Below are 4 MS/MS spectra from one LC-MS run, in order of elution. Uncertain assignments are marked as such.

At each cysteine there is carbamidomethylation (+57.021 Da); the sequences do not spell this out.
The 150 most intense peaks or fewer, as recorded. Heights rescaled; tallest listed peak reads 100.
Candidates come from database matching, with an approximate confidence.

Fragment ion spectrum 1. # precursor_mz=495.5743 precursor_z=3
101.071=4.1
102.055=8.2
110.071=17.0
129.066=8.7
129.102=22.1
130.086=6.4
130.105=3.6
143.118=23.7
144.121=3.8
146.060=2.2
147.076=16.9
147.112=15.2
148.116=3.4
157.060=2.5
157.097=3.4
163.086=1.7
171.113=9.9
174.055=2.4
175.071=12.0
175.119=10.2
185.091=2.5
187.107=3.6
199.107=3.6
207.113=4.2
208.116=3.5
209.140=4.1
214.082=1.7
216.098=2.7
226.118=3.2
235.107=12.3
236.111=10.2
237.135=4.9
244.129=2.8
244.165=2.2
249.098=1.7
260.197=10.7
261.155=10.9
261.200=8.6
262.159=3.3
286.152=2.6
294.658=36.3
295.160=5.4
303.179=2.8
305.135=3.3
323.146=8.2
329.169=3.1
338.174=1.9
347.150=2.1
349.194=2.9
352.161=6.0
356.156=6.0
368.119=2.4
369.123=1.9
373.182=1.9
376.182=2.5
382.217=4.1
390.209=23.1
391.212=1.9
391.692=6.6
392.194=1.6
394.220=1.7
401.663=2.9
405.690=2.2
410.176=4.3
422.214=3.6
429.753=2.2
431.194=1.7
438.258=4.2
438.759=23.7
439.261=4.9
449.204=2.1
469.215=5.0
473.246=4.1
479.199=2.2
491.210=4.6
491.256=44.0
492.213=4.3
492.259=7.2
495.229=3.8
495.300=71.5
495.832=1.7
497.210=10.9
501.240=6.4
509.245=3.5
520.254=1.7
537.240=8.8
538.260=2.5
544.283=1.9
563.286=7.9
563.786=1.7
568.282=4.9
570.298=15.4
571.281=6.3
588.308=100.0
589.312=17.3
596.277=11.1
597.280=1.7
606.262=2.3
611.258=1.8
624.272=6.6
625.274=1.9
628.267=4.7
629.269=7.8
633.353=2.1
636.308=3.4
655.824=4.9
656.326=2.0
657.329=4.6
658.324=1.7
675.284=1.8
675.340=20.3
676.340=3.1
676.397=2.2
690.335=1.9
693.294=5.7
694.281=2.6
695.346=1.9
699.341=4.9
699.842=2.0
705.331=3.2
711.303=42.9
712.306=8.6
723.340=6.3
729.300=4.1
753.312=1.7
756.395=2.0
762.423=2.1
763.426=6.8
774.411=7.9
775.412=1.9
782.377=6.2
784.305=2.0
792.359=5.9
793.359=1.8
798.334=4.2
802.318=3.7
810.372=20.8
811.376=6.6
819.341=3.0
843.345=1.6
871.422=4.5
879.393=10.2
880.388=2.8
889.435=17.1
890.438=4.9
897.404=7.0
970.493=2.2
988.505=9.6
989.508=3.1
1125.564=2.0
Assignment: SSGQHVDVSPTSQR (near certain, 99%)
Calculated monoisotopic mass: 1483.7015 Da | Bonds covered: 12 of 13 | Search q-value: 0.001
Peak labels:
101.071 → imm(Q)
110.071 → imm(H)
147.076 → a2+
157.060 → b2-H2O+
157.097 → internal SP-CO
171.113 → internal PT-CO
175.071 → b2+
175.119 → y1+
185.091 → internal SP
187.107 → internal VS
199.107 → internal PT
209.140 → internal HV-CO
214.082 → b3-H2O+
216.098 → internal SQ
237.135 → internal HV
286.152 → y2-NH3+
294.658 → y5++
295.160 → y5++ M+1
303.179 → y2+
323.146 → internal GQH
329.169 → y6-H2O++
338.174 → y6++
347.150 → b7-H2O++
352.161 → internal HVD
356.156 → b7++
373.182 → y3-NH3+
390.209 → y3+
391.212 → y3+ M+1
405.690 → b8++
410.176 → internal SGQH
422.214 → internal GQHV
449.204 → b9++
469.215 → a5+
473.246 → y4-H2O+
479.199 → b5-H2O+
491.256 → y4+
492.259 → y4+ M+1
497.210 → b5+
563.286 → y10++
563.786 → y10++ M+1
568.282 → a6+
570.298 → y5-H2O+
571.281 → y5-NH3+
588.308 → y5+
589.312 → y5+ M+1
596.277 → b6+
597.280 → b6+ M+1
655.824 → y12++
656.326 → y12++ M+1
657.329 → y6-H2O+
675.340 → y6+
676.340 → y6+ M+1
690.335 → y13-H2O++
693.294 → b7-H2O+
694.281 → b7-NH3+
699.341 → y13++
699.842 → y13++ M+1
711.303 → b7+
712.306 → b7+ M+1
756.395 → y7-H2O+
774.411 → y7+
775.412 → y7+ M+1
782.377 → a8+
792.359 → b8-H2O+
793.359 → b8-H2O+ M+1
810.372 → b8+
811.376 → b8+ M+1
871.422 → y8-H2O+
879.393 → b9-H2O+
889.435 → y8+
890.438 → y8+ M+1
897.404 → b9+
970.493 → y9-H2O+
988.505 → y9+
989.508 → y9+ M+1
1125.564 → y10+

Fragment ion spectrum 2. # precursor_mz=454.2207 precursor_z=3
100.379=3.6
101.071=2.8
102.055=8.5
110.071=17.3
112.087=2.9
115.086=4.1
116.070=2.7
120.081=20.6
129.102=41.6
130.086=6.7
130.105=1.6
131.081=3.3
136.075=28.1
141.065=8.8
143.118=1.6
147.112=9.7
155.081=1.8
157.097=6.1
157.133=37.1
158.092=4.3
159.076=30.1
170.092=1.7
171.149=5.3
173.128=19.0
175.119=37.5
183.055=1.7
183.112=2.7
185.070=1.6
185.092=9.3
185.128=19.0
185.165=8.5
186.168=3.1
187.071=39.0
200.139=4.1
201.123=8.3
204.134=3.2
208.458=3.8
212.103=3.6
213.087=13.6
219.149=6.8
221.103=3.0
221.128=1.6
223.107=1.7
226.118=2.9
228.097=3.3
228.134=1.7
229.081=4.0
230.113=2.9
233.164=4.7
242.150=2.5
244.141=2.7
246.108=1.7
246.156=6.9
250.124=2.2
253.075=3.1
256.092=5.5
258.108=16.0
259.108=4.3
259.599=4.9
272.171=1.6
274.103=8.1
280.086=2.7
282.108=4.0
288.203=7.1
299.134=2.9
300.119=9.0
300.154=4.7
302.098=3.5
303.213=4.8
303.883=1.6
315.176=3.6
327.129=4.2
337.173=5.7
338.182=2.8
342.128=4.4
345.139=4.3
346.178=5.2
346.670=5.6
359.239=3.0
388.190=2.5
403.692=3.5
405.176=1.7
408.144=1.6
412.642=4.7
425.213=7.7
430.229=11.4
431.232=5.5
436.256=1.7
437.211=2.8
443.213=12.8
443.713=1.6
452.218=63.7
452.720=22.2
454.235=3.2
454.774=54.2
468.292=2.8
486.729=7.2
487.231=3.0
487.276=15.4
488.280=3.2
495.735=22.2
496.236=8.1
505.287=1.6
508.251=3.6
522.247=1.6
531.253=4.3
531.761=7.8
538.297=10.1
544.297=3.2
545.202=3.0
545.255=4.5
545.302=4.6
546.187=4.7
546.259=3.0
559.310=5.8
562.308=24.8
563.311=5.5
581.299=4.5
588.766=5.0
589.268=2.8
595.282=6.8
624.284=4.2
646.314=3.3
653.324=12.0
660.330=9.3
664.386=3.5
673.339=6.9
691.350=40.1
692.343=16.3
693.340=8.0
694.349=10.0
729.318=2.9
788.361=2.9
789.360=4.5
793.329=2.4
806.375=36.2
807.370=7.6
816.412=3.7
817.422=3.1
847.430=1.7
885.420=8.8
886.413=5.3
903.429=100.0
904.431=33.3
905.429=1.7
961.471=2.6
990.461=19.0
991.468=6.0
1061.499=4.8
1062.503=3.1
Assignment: IADASPDEGW[Oxidation]KR (likely, 75%)
Peak labels:
102.055 → imm(E)
112.087 → imm(R-NH3)
131.081 → internal AS-CO
141.065 → internal AS-H2O
157.097 → internal SP-CO
157.133 → a2+
158.092 → y1-NH3+
159.076 → internal AS
175.119 → y1+
185.092 → internal SP
185.128 → b2+
187.071 → internal AD
213.087 → internal PD
256.092 → internal DAS-H2O
258.108 → internal ADA
274.103 → internal DAS
282.108 → internal SPD-H2O
300.119 → internal SPD
300.154 → b3+
302.098 → internal DEG
303.213 → y2+
337.173 → y5-H2O++
342.128 → internal PDE
345.139 → internal ADAS
346.178 → y5++
403.692 → y6++
443.213 → y7-H2O++
443.713 → y7-H2O++ M+1
452.218 → y7++
452.720 → y7++ M+1
486.729 → y8-H2O++
487.231 → y8-H2O++ M+1
487.276 → y3-H2O+
488.280 → y3-H2O+ M+1
495.735 → y8++
496.236 → y8++ M+1
505.287 → y3+
522.247 → y9-H2O++
531.253 → y9++
544.297 → y4-H2O+
562.308 → y4+
563.311 → y4+ M+1
588.766 → y10++
589.268 → y10++ M+1
624.284 → y11++
673.339 → y5-H2O+
691.350 → y5+
729.318 → internal PDEGW[Oxidation]K
788.361 → y6-H2O+
806.375 → y6+
885.420 → y7-H2O+
903.429 → y7+
904.431 → y7+ M+1
905.429 → y7+ M+2
990.461 → y8+
991.468 → y8+ M+1
1061.499 → y9+
1062.503 → y9+ M+1

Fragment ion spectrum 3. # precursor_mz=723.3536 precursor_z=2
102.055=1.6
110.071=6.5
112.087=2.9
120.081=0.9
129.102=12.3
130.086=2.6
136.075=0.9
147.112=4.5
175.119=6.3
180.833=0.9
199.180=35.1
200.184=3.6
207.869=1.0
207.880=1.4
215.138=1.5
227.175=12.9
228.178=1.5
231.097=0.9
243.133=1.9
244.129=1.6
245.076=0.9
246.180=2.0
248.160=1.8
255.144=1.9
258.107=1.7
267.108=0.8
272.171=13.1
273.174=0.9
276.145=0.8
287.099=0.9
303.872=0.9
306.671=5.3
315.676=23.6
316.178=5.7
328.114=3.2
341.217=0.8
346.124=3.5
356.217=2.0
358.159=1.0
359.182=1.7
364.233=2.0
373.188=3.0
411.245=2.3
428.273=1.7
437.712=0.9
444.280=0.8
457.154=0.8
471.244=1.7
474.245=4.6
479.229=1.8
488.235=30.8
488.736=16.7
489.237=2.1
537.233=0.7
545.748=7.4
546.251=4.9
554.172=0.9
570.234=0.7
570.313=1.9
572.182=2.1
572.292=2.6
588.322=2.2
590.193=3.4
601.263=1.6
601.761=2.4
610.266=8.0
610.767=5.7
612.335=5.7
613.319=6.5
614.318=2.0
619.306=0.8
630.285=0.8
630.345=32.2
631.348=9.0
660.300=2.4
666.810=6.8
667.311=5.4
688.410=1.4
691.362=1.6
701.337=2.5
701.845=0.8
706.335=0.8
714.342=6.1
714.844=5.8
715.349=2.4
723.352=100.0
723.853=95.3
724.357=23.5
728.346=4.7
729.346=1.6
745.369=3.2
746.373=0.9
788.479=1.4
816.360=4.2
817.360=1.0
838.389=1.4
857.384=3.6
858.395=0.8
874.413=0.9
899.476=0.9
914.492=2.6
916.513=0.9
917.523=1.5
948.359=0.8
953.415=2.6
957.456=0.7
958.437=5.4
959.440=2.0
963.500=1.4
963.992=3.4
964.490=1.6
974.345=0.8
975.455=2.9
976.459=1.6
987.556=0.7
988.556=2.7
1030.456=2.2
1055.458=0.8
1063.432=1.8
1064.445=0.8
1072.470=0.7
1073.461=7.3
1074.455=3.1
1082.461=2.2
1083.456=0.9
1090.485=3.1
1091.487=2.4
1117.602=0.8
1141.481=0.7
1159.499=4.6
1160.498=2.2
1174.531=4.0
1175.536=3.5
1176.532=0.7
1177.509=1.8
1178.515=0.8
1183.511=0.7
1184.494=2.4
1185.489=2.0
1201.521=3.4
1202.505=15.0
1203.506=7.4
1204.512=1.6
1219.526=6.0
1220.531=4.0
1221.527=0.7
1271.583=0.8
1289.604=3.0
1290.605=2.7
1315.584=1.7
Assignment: LIEDTEDW[Oxidation]RPR (very likely, 90%)
Calculated monoisotopic mass: 1444.6947 Da | Bonds covered: 10 of 10 | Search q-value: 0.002
Peak labels:
102.055 → imm(E)
112.087 → imm(R-NH3)
175.119 → y1+
199.180 → a2+
200.184 → a2+ M+1
215.138 → internal IE-CO
227.175 → b2+
228.178 → b2+ M+1
231.097 → internal TE
243.133 → internal IE
245.076 → internal ED
255.144 → y2-NH3+
272.171 → y2+
273.174 → y2+ M+1
328.114 → internal EDT-H2O
346.124 → internal EDT
356.217 → b3+
358.159 → internal IED
359.182 → internal W[Oxidation]R
373.188 → y5++
411.245 → y3-NH3+
428.273 → y3+
437.712 → y6++
471.244 → b4+
479.229 → y7-H2O++
488.235 → y7++
488.736 → y7++ M+1
489.237 → y7++ M+2
537.233 → y8-NH3++
545.748 → y8++
546.251 → y8++ M+1
572.292 → b5+
601.263 → y9-H2O++
601.761 → y9-NH3++
610.266 → y9++
610.767 → y9++ M+1
612.335 → y4-H2O+
613.319 → y4-NH3+
614.318 → y4-NH3+ M+1
630.345 → y4+
631.348 → y4+ M+1
666.810 → y10++
667.311 → y10++ M+1
701.337 → b6+
714.342 → precursor-H2O++
714.844 → precursor-H2O++ M+1
715.349 → precursor-H2O++ M+2
723.352 → precursor++
723.853 → precursor++ M+1
724.357 → precursor++ M+2
728.346 → y5-NH3+
729.346 → y5-NH3+ M+1
745.369 → y5+
746.373 → y5+ M+1
816.360 → b7+
817.360 → b7+ M+1
857.384 → y6-NH3+
858.395 → y6-NH3+ M+1
874.413 → y6+
957.456 → y7-H2O+
958.437 → y7-NH3+
959.440 → y7-NH3+ M+1
975.455 → y7+
976.459 → y7+ M+1
1072.470 → y8-H2O+
1073.461 → y8-NH3+
1074.455 → y8-NH3+ M+1
1090.485 → y8+
1091.487 → y8+ M+1
1174.531 → b9+
1175.536 → b9+ M+1
1176.532 → b9+ M+2
1201.521 → y9-H2O+
1202.505 → y9-NH3+
1203.506 → y9-NH3+ M+1
1204.512 → y9-NH3+ M+2
1219.526 → y9+
1220.531 → y9+ M+1
1221.527 → y9+ M+2
1271.583 → b10+
1315.584 → y10-NH3+

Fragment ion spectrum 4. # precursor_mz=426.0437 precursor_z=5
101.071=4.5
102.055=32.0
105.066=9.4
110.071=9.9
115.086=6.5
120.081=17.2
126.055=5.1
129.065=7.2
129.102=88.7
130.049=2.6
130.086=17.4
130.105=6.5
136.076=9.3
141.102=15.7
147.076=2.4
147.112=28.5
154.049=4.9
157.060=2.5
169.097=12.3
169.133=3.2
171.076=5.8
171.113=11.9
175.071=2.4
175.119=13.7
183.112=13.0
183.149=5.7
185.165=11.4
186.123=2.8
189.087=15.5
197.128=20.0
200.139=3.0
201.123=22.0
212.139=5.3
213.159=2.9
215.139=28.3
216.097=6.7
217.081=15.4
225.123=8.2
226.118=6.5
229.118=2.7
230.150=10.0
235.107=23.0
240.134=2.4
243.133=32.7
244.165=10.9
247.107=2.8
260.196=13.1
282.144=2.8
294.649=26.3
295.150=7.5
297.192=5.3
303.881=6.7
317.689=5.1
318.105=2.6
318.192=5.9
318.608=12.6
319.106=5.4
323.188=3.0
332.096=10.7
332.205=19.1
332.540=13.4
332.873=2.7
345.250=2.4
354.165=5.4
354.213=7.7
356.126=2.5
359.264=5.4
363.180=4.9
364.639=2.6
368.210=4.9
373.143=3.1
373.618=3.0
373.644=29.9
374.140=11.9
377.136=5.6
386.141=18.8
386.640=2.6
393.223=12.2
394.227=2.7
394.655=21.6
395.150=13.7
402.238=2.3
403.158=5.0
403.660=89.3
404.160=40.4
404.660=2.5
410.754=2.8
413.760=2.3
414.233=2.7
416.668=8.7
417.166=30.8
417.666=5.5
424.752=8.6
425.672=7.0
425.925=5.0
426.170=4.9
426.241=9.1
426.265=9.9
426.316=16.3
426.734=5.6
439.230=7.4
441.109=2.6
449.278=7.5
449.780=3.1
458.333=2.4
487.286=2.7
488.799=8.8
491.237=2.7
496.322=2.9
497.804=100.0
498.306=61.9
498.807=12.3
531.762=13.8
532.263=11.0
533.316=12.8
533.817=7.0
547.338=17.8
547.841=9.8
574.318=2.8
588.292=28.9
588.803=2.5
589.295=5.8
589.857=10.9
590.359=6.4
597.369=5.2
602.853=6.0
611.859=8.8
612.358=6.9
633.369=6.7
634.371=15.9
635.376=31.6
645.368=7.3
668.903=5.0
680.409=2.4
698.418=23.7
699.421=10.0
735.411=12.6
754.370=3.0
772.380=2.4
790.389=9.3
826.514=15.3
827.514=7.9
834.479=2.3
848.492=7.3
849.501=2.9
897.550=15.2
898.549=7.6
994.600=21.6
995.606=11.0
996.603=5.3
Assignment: TKLGSSSEIEVPAKTTHVLK picked at isotope +1 (near certain, 99%)
Calculated monoisotopic mass: 2124.1790 Da | Bonds covered: 15 of 19 | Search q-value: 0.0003
Peak labels:
102.055 → imm(E)
110.071 → imm(H)
129.102 → y1-H2O+
130.086 → y1-NH3+
130.105 → y1-H2O+ M+1
147.112 → y1+
212.139 → b2-H2O+
230.150 → b2+
260.196 → y2+
297.192 → internal PAK
332.205 → y9+++
332.540 → y9+++ M+1
332.873 → y9+++ M+2
359.264 → y3+
413.760 → y7++
439.230 → internal TTHV
449.278 → y8++
449.780 → y8++ M+1
487.286 → b5+
488.799 → y9-H2O++
496.322 → y4+
497.804 → y9++
498.306 → y9++ M+1
498.807 → y9++ M+2
547.338 → y10++
547.841 → y10++ M+1
574.318 → b6+
597.369 → y5+
602.853 → y11-H2O++
611.859 → y11++
612.358 → y11++ M+1
680.409 → y6-H2O+
698.418 → y6+
699.421 → y6+ M+1
772.380 → b8-H2O+
790.389 → b8+
826.514 → y7+
827.514 → y7+ M+1
897.550 → y8+
898.549 → y8+ M+1
994.600 → y9+
995.606 → y9+ M+1
996.603 → y9+ M+2

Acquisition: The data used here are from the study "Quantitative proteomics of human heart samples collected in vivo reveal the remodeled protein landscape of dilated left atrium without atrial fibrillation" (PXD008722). Sample source (organism): Homo sapiens. For digestion, trypsin was used. Instrument: Q Exactive; fragmentation: HCD.